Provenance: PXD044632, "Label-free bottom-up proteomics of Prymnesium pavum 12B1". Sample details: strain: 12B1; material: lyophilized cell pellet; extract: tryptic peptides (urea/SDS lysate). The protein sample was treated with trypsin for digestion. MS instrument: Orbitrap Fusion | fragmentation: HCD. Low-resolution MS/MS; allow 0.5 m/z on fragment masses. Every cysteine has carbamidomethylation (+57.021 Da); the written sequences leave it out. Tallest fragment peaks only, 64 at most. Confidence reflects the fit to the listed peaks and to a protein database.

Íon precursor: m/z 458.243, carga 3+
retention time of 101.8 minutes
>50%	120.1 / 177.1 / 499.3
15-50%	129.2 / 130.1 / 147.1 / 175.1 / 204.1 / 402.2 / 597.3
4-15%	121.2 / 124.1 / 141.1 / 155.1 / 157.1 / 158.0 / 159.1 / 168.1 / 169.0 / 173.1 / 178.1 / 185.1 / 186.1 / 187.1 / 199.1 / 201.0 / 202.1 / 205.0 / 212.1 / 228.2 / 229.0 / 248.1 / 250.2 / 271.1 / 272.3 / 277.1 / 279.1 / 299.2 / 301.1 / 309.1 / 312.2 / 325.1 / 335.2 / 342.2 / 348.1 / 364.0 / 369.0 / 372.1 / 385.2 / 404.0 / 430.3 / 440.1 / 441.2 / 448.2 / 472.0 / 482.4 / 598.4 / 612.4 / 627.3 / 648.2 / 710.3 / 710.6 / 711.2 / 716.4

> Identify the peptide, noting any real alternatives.
DGQFEALIPNIR, 0.99

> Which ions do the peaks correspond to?
y1 175.1 | y3 402.2 | y4 499.3 | y5 612.4 | b2 173.1 | b3 301.1 | b4 448.2 | b6 648.2 | y1-H2O 157.1 | y2-NH3 271.1 | y3-NH3 385.2 | y4-NH3 482.4 | immonium F 120.1

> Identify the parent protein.
Pyruvate kinase (AB1Y20_019140, A0AB34JQV2), residues 105 to 116.

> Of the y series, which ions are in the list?
y1, y3, y4 and y5.

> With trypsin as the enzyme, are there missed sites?
There are none.

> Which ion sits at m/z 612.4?
m/z 612.4: y5, the last 5 residues (IPNIR), charge 1+.